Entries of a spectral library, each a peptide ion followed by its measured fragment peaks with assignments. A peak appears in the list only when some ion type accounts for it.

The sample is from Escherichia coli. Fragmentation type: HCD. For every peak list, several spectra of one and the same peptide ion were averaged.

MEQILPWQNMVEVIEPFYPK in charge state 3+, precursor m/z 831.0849
[226.155 0.12] y2-18
[233.096 0.15] a2
[244.165 0.77] y2
[261.091 0.25] b2
[353.182 0.10] internal EQI-18
[355.235 0.06] internal QIL
[371.193 0.18] internal EQI
[389.149 1.00] b3
[407.229 0.27] y3
[412.198 0.39] internal PWQ
[474.240 0.18] a4
[484.281 0.07] internal EQIL
[487.260 0.09] internal IEPF
[502.232 0.58] b4
[526.239 0.41] internal PWQN
[537.237 0.09] internal EPFY
[587.322 0.16] a5
[615.318 0.38] b5
[651.350 0.93] y5
[657.280 0.31] internal PWQNM
[756.351 0.16] internal PWQNMV
[762.384 0.19] y6-18
[780.393 0.32] y6
[893.479 0.39] y7
[992.547 0.29] y8
[1103.575 0.07] y9-18
[1121.589 0.56] y9
[1140.550 0.11] b9
[1220.655 0.32] y10
[1465.737 0.11] y12
Probability: 99%

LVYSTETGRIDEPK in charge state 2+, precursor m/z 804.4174
[129.103 0.22] y1-18
[130.086 0.06] y1-17
[136.076 0.37] immonium Y
[147.113 0.16] y1
[185.165 0.73] a2
[213.160 0.54] b2
[226.155 0.16] y2-18
[244.166 1.00] y2
[251.103 0.07] internal YS
[350.166 0.22] internal VYS
[355.198 0.31] y3-18
[373.209 0.11] y3
[376.224 0.10] b3
[488.235 0.06] y4
[616.810 0.14] y11^2+
[689.336 0.12] y12-18^2+
[698.342 0.68] y12^2+
[747.876 0.16] y13^2+
[795.406 0.17] precursor-18^2+
[814.443 0.11] y7
[915.491 0.20] y8
[1044.533 0.17] y9
[1145.581 0.22] y10
[1214.602 0.05] y11-18
[1232.614 0.38] y11
[1235.628 0.34] b11
[1336.674 0.09] a12
[1364.672 0.54] b12
[1377.667 0.07] y12-18
[1395.678 0.46] y12
Probability: 99%